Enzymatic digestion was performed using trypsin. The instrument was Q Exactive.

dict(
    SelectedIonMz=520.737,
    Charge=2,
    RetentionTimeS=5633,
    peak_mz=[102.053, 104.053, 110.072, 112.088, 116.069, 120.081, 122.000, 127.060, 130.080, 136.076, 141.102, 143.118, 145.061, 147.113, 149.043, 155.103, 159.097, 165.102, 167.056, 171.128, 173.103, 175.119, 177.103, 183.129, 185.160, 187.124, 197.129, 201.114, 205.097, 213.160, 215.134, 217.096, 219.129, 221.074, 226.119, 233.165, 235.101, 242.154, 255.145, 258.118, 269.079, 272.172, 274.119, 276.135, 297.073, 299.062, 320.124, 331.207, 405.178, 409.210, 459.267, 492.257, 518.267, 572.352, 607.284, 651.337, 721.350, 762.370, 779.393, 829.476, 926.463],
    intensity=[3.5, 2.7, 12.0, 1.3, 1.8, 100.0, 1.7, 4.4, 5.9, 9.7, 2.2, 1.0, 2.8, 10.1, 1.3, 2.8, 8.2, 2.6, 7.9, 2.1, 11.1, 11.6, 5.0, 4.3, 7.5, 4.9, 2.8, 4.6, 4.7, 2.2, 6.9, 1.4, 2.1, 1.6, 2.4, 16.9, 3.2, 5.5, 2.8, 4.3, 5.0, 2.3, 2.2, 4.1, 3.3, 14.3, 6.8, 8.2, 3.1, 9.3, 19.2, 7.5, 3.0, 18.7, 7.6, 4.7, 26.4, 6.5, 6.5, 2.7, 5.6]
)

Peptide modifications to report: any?
Yes. Modification(s): methylthio (MMTS) blocking on C4.

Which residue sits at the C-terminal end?
Arginine, written R.

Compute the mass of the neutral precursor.
A neutral mass of 1039.459 Da follows from (m/z − 1.00728) × 2.

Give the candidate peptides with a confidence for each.
1. GDFC[Methylthio]IQVGR	0.99

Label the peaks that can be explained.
{"175.119": "y1 +R", "331.207": "y3 +VG", "459.267": "y4 +Q", "572.352": "y5 +I", "721.350": "y6 +C[Methylthio]", "320.124": "b3 +GDF", "145.061": "a2", "269.079": "internal-FC[Methylthio]-CO", "297.073": "internal-FC[Methylthio]", "112.088": "imm(R-NH3)", "120.081": "imm(F)"}

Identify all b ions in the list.
b3.

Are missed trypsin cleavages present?
No missed cleavages.